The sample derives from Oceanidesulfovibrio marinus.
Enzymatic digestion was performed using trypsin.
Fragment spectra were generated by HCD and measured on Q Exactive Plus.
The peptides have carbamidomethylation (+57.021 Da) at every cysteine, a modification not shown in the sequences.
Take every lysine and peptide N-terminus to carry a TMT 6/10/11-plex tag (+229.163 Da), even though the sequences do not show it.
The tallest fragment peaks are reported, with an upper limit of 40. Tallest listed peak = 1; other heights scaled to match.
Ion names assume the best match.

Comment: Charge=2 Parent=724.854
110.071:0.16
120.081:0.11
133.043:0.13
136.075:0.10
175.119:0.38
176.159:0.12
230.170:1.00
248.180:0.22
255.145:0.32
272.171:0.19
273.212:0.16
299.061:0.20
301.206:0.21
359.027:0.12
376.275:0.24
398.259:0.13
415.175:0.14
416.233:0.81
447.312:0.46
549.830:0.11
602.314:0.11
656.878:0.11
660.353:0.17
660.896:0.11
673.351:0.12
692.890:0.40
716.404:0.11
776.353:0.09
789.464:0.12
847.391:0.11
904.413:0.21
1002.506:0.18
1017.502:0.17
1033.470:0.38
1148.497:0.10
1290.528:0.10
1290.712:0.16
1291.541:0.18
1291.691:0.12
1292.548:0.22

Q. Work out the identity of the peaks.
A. 175.119 -> y1 +R; 272.171 -> y2 +P; 776.353 -> y6; 847.391 -> y7 +A; 1033.470 -> y8 +W; 1148.497 -> y9 +D; 301.206 -> b1 +A; 416.233 -> b2 +D; 602.314 -> b3 +W; 673.351 -> b4 +A; 904.413 -> b6 +CA; 1017.502 -> b7 +I; 255.145 -> y2-NH3; 415.175 -> y3-NH3; 273.212 -> a1; 133.043 -> imm C(cam); 230.170 -> cleaved tag

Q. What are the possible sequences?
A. ADWACAICPR
Est. probability: 0.99